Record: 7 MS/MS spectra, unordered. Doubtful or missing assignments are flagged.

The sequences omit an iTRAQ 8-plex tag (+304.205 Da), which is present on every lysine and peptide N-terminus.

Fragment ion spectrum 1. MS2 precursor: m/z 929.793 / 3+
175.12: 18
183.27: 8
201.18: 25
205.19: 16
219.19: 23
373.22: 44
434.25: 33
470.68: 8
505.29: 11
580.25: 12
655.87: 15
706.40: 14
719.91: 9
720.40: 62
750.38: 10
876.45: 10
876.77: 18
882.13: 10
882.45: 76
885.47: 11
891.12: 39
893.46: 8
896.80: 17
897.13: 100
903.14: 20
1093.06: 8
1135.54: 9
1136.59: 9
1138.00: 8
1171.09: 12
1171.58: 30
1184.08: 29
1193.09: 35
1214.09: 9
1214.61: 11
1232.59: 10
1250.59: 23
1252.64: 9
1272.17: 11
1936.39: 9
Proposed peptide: EATSGKQEPSVSSYSTS(+79.97)PTR - 45% / EATSGKQEPSVSS(+79.97)YSTSPTR - 15% / EATSGKQEPSVS(+79.97)SYSTSPTR - 10% / EATSGKQEPSVSSYS(+79.97)TSPTR - 10%
What each peak is under the best match:
y1: 175.12
y3: 373.22
b1: 434.25
b2: 505.29
b7^2+: 655.87
b8^2+: 720.40
y12-98: 1250.59
precursor-98^3+: 897.13

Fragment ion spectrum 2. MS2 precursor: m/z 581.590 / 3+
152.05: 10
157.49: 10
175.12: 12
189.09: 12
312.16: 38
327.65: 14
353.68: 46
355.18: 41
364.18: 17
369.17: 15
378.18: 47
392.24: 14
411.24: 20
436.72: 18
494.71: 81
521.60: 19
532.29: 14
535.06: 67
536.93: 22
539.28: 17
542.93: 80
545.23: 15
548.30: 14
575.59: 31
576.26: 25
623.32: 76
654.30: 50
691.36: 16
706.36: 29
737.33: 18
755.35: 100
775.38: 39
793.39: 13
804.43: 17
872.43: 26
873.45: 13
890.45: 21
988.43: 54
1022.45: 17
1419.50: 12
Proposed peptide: SM(+15.99)DTPST(+79.97)PDVHR - 90%
Protein match: Histone RNA hairpin-binding protein RNA-binding domain-containing protein (PTTT1_LOCUS27781, A0A8J9TEN2)
What each peak is:
y1: 175.12
y3: 411.24
y5: 623.32
y5^2+: 312.16
y8: 988.43
y8^2+: 494.71
y9^2+: 545.23
b1: 392.24
b2: 539.28
b3: 654.30
b4: 755.35
y6-98: 706.36
y6-98^2+: 353.68
y7-98: 793.39
y8-98: 890.45
b4-18: 737.33
b7-98: 1022.45
precursor-18^3+: 575.59

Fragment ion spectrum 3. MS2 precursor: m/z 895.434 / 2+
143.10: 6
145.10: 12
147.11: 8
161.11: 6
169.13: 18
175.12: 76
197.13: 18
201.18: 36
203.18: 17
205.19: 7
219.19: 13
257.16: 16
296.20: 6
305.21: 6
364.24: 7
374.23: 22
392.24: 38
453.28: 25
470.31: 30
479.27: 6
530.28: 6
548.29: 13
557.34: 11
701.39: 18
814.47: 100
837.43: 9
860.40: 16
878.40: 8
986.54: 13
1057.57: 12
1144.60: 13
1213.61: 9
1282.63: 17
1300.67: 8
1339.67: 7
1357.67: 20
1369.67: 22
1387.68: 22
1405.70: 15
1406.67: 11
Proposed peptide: SSS(+79.97)SAGDLGSSPVVR - 95%
Protein match: ethanolamine-phosphate cytidylyltransferase (PHATRDRAFT_44584, B7FUK6)
What each peak is:
y1: 175.12
y4: 470.31
y5: 557.34
y7: 701.39
y8: 814.47
y10: 986.54
y11: 1057.57
y12: 1144.60
b1: 392.24
b2: 479.27
y2-17: 257.16
y4-17: 453.28
y13-98: 1213.61
y14-98: 1300.67
b3-98: 548.29
b7-98: 878.40
int PV-28: 169.13
int PV: 197.13
int PVV: 296.20
tag ion: 305.21

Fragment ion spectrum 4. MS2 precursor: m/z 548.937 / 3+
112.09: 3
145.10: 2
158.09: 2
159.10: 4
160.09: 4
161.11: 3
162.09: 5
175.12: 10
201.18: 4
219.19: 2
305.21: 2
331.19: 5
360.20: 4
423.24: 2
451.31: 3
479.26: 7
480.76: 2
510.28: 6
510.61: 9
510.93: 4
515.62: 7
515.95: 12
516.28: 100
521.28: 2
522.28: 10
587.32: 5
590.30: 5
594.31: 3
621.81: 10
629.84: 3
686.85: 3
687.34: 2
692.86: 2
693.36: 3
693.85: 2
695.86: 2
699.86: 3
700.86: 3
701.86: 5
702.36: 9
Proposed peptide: SES(+79.97)VRDNLANR - 80% / S(+79.97)ESVRDNLANR - 15%
Protein match: Uncharacterized protein (PTTT1_LOCUS50524, A0A8J9T6G1)
What each peak is under the best match:
y1: 175.12
y3: 360.20
y5: 587.32
y8^2+: 479.26
y1-17: 158.09
b3-98: 590.30
b5-98^2+: 423.24
b6-98^2+: 480.76
b8-98^2+: 594.31
b9-98^2+: 629.84
b10-98^2+: 686.85
precursor-98^3+: 516.28
immonium R-17: 112.09

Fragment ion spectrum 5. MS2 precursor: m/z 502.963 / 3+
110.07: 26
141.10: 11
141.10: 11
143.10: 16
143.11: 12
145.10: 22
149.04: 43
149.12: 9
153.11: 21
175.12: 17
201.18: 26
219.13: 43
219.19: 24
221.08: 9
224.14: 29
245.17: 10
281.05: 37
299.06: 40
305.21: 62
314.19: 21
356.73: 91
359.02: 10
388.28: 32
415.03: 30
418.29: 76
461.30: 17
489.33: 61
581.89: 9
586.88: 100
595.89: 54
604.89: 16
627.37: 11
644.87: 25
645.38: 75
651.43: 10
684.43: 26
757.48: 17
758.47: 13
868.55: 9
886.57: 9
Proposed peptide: LASS(+79.97)LKIS - 50% / LAS(+79.97)SLKIS - 50%
Protein match: Small ribosomal subunit protein bS20c (rps20, A0T0D6)
What each peak is under the best match:
y2: 219.13
y3: 651.43
b1: 418.29
b2: 489.33
b6^2+: 644.87
b4-98: 645.38
b5-98: 758.47
b6-98^2+: 595.89
tag ion: 305.21

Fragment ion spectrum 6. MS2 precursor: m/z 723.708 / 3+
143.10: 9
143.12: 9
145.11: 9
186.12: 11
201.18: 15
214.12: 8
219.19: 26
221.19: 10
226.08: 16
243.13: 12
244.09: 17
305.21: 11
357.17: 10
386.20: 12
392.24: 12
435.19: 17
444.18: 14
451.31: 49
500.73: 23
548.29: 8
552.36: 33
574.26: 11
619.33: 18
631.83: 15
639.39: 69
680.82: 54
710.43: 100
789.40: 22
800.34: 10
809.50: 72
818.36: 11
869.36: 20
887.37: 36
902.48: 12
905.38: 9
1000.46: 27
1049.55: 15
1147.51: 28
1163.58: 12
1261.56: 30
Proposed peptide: SSS(+79.97)ATSLENVVASTK - 50% / SS(+79.97)SATSLENVVASTK - 40% / S(+79.97)SSATSLENVVASTK - 5%
Protein match: Uncharacterized protein (PHATRDRAFT_44467, B7FU77)
What each peak is under the best match:
y1: 451.31
y2: 552.36
y3: 639.39
y4: 710.43
y5: 809.50
b1: 392.24
b5: 818.36
b6: 905.38
b8: 1147.51
b9: 1261.56
b3-98: 548.29
b4-98: 619.33
b5-18: 800.34
b6-18: 887.37
b7-18: 1000.46
b9-98: 1163.58
int NV-28: 186.12
int NV: 214.12
int EN-18: 226.08
int LE: 243.13
int EN: 244.09
tag ion: 305.21

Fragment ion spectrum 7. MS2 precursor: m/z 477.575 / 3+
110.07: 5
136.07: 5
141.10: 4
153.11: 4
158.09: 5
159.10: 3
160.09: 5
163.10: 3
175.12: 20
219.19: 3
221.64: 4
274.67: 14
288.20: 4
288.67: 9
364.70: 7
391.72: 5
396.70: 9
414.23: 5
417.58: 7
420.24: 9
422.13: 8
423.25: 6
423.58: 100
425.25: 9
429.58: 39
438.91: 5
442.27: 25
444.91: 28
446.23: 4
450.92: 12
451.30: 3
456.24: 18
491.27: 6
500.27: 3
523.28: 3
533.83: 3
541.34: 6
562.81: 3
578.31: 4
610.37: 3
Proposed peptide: DRM(+15.99)S(+79.97)VPGLR - 99%
Protein match: Uncharacterized protein (PHATRDRAFT_42505, B7FRI6)
What each peak is:
y1: 175.12
y2: 288.20
y4: 442.27
y4^2+: 221.64
y5: 541.34
b1: 420.24
b2^2+: 288.67
y1-17: 158.09
y4-17: 425.25
y6-98: 610.37
b4-98^2+: 396.70
b5-98^2+: 446.23
b7-98^2+: 523.28
precursor-98^3+: 444.91
precursor-64^3+: 456.24

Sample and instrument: Source species: Phaeodactylum tricornutum. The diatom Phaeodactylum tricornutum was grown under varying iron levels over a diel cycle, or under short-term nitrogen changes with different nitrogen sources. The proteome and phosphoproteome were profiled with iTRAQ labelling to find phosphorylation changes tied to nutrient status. Trypsin digestion, iTRAQ 8-plex labelling, fractionation, IMAC phosphopeptide enrichment for phospho runs, LC-MS/MS on LTQ Orbitrap Velos or Velos Pro. enzyme=trypsin. The measurements were made on LTQ Orbitrap Velos.